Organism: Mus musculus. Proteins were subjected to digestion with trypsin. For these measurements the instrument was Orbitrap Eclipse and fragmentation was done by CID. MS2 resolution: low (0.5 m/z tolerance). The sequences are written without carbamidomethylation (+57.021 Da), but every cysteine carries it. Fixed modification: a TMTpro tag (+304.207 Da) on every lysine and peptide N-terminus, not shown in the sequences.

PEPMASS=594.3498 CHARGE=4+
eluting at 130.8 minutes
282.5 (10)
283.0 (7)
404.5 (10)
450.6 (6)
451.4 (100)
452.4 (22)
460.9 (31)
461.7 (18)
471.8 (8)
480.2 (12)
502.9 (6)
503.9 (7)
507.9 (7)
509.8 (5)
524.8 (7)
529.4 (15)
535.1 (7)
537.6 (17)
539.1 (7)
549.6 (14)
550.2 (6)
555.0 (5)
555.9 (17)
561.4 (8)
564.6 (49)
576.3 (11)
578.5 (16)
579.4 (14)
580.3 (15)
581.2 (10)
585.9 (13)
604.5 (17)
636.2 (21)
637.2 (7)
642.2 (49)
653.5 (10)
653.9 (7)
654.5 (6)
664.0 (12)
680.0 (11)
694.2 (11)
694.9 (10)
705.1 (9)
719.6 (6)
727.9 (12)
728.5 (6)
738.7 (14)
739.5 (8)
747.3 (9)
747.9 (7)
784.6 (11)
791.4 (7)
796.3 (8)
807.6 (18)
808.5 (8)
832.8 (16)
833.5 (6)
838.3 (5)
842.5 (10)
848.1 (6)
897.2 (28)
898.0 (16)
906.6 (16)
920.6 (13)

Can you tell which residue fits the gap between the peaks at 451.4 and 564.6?
Spacing 113.2 -> leucine or isoleucine (L/I), residue mass 113.1.

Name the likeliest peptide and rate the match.
LLYLLQQETSSTELK
How sure: 99%
Could also be: none

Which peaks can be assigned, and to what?
- y(1), 451.4
- y(2), 564.6
- b(5)++, 460.9
- b(13)-H2O++, 897.2
- y(1) 13C, 452.4
- b(4), 807.6
- b(10)-H2O++, 738.7
- b(5), 920.6
- y(9)++, 664.0
- y(10)++, 727.9
- y(11)++, 784.6
- b(8)++, 653.5
- b(4) 13C, 808.5
- y(2)++, 283.0

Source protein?
Armadillo repeat-containing protein 8 (Armc8, Q9DBR3), residues 66 to 80.

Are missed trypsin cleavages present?
Missed sites: 0.

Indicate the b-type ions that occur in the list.
b4, b5 and b8.

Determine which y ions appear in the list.
y1, y2, y9, y10 and y11.